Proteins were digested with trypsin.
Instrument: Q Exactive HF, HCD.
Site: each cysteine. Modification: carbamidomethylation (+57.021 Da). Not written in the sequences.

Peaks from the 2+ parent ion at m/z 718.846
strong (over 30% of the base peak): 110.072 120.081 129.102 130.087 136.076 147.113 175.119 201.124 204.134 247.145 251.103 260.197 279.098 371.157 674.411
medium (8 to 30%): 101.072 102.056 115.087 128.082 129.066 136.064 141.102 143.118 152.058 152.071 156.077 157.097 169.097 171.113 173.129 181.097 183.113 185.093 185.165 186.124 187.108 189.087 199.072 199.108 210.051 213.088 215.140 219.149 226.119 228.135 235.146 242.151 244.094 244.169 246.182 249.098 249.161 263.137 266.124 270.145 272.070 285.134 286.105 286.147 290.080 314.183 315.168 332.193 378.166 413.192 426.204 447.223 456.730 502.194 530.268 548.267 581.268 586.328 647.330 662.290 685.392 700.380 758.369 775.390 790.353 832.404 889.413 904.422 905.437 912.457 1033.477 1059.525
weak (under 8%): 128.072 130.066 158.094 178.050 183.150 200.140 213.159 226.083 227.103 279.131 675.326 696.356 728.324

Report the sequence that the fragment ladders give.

The 2+ precursor at m/z 718.846 corresponds to a neutral mass of 1435.677 Da.

y-ion ladder, read starting at the C-terminus, from H2O plus a proton (19.018):
y1 147.113: +128.095 = K
y2 204.134: +57.021 = G
y3 332.193: +128.059 = Q
y4 447.223: +115.030 = D
y5 548.267: +101.044 = T
y6 647.330: +99.063 = V
y7 775.390: +128.060 = Q
y8 912.457: +137.067 = H
y9 1059.525: +147.068 = F
Step from the final y ion to the whole peptide (MH+): 377.16 = a gap, left open

b series, N-terminal end first, starting from the mass of a proton (1.007):
b2 279.098: +278.091 = perhaps D + Y, or F + M, or M + M(+15.99) (order unknown)
b3 378.166: +99.068 = V
b5 662.290: +284.124 = perhaps F + H (order unknown)
b6 790.353: +128.063 = Q
b7 889.413: +99.060 = V

What the steps support is [278.091]VFHQVTDQGK; they leave the rest open.

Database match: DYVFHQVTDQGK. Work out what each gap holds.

- DY: calculated 278.090, observed 278.091
Its calculated mass is 1435.673 Da, and the precursor gives 1435.677.

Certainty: 0.99
Explained peaks: 101.072 [immonium Q], 110.072 [immonium H], 120.081 [immonium F], 129.102 [y1-H2O], 130.087 [y1-NH3], 136.076 [immonium Y], 147.113 [y1], 173.129 [int. VT-CO], 183.113 [int. VT-H2O], 186.124 [y2-H2O], 187.108 [y2-NH3], 200.140 [int. QV-CO], 201.124 [int. VT], 204.134 [y2], 219.149 [int. VF-CO], 228.135 [int. QV], 235.146 [int. YV-CO], 244.094 [int. DQ], 247.145 [int. VF], 251.103 [a2], 263.137 [int. YV], 266.124 [int. HQ], 279.098 [b2], 285.134 [int. FH], 314.183 [y3-H2O], 315.168 [y3-NH3], 332.193 [y3], 378.166 [b3], 413.192 [int. FHQ], 447.223 [y4], 456.730 [y8++], 530.268 [y9++], 548.267 [y5], 647.330 [y6], 662.290 [b5], 758.369 [y7-NH3], 775.390 [y7], 790.353 [b6], 889.413 [b7], 912.457 [y8], 1059.525 [y9]